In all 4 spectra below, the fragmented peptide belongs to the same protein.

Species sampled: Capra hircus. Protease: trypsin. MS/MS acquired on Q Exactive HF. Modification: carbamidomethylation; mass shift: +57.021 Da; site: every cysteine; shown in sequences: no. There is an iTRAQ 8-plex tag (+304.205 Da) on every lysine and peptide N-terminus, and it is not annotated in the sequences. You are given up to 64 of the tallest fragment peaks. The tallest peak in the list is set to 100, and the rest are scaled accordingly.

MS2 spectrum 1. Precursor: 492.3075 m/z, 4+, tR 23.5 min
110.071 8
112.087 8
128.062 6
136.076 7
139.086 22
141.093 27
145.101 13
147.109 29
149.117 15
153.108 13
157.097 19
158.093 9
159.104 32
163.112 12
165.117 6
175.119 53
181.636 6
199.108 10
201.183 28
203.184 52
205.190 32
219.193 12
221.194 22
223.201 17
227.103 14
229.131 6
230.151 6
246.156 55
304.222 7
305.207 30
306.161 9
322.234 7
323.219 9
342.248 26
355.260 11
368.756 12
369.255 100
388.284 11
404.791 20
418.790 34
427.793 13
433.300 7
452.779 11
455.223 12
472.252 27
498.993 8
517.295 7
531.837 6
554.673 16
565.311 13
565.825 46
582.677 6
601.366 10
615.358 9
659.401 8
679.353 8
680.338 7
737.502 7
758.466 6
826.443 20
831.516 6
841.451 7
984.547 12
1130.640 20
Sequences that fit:
- KVPEKPEAR	0.99
Labelled peaks:
m/z 112.087: Imm-R-NH3
m/z 158.093: y1-NH3+
m/z 175.119: y1+
m/z 229.131: y2-NH3+
m/z 246.156: y2+
m/z 369.255: b1++
m/z 418.790: b2++
m/z 452.779: y5++
m/z 455.223: y4-NH3+
m/z 472.252: y4+
m/z 498.993: b5+++
m/z 517.295: y6++
m/z 531.837: b4++
m/z 565.825: y7++
m/z 615.358: y8++
m/z 659.401: PEK internal
m/z 737.502: b1+
m/z 758.466: VPEK internal
m/z 1130.640: y7+

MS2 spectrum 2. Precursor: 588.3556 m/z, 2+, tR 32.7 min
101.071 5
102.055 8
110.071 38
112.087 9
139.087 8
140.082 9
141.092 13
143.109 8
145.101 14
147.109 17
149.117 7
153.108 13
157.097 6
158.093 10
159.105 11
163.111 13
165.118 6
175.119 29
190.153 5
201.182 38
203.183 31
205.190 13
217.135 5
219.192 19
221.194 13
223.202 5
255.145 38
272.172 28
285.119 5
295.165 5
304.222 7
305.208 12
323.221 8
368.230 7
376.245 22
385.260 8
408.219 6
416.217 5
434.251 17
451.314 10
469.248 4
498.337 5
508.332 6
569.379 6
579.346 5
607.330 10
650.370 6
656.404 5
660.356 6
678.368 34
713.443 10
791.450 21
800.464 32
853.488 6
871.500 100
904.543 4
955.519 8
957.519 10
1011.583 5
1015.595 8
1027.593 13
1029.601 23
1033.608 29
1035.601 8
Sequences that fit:
- ASGSALLPR	0.99
Labelled peaks:
m/z 112.087: Imm-R-NH3
m/z 158.093: y1-NH3+
m/z 175.119: y1+
m/z 255.145: y2-NH3+
m/z 272.172: y2+
m/z 368.230: y3-NH3+
m/z 376.245: b1+
m/z 385.260: y3+
m/z 498.337: y4+
m/z 569.379: y5+
m/z 579.346: precursor-H2O++
m/z 607.330: b4+
m/z 656.404: y6+
m/z 660.356: b5-H2O+
m/z 678.368: b5+
m/z 713.443: y7+
m/z 791.450: b6+
m/z 800.464: y8+
m/z 904.543: b7+

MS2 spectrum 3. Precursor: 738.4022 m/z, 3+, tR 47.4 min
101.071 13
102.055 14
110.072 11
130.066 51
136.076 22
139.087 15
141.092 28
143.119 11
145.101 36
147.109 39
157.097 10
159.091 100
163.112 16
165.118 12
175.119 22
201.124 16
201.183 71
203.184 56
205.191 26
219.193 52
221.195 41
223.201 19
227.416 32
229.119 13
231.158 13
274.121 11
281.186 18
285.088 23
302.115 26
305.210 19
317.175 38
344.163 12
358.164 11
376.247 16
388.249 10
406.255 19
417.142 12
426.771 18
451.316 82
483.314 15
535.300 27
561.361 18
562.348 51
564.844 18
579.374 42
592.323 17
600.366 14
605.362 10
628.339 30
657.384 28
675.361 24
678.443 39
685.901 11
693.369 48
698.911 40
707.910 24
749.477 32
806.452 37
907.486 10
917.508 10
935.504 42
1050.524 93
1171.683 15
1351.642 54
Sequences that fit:
- TEGTLEDWDIAVQK	0.99
Labelled peaks:
m/z 101.071: Imm-Q
m/z 102.055: Imm-E
m/z 159.091: Imm-W
m/z 305.210: intact tag
m/z 406.255: b1+
m/z 451.316: y1+
m/z 535.300: b2+
m/z 561.361: y2-H2O+
m/z 562.348: y2-NH3+
m/z 579.374: y2+
m/z 592.323: b3+
m/z 675.361: b4-H2O+
m/z 678.443: y3+
m/z 693.369: b4+
m/z 749.477: y4+
m/z 806.452: b5+
m/z 1050.524: b7+

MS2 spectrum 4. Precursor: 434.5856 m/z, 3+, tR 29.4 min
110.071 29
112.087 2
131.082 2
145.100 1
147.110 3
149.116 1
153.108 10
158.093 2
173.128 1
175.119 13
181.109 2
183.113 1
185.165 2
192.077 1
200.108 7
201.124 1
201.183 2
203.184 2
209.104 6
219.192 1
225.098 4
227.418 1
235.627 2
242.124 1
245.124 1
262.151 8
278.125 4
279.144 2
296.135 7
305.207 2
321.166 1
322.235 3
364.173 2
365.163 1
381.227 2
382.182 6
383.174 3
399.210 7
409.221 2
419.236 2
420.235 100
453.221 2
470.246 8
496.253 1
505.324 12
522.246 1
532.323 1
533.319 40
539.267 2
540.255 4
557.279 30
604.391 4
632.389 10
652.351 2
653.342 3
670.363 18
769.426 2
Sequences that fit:
- DLVLSAHSR	0.99
Labelled peaks:
m/z 110.071: Imm-H
m/z 112.087: Imm-R-NH3
m/z 158.093: y1-NH3+
m/z 173.128: LS-CO internal
m/z 175.119: y1+
m/z 181.109: AH-CO internal
m/z 183.113: LS-H2O internal
m/z 200.108: y3++
m/z 201.124: LS internal
m/z 209.104: AH internal
m/z 225.098: HS internal
m/z 235.627: y4++
m/z 245.124: y2-NH3+
m/z 262.151: y2+
m/z 278.125: SAH-H2O internal
m/z 279.144: y5++
m/z 296.135: SAH internal
m/z 382.182: y3-NH3+
m/z 399.210: y3+
m/z 409.221: LSAH internal
m/z 420.235: b1+
m/z 453.221: y4-NH3+
m/z 470.246: y4+
m/z 505.324: a2+
m/z 533.319: b2+
m/z 539.267: y5-H2O+
m/z 540.255: y5-NH3+
m/z 557.279: y5+
m/z 604.391: a3+
m/z 632.389: b3+
m/z 652.351: y6-H2O+
m/z 653.342: y6-NH3+
m/z 670.363: y6+
m/z 769.426: y7+

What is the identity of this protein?
Spliceosome associated factor 3, U4/U6 recycling protein (SART3, A0A452FI92).

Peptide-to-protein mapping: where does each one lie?
DLVLSAHSR (380-388), TEGTLEDWDIAVQK (573-586), KVPEKPEAR (900-908), ASGSALLPR (910-918).

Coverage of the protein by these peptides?
They cover 41 of 981 residues (4%).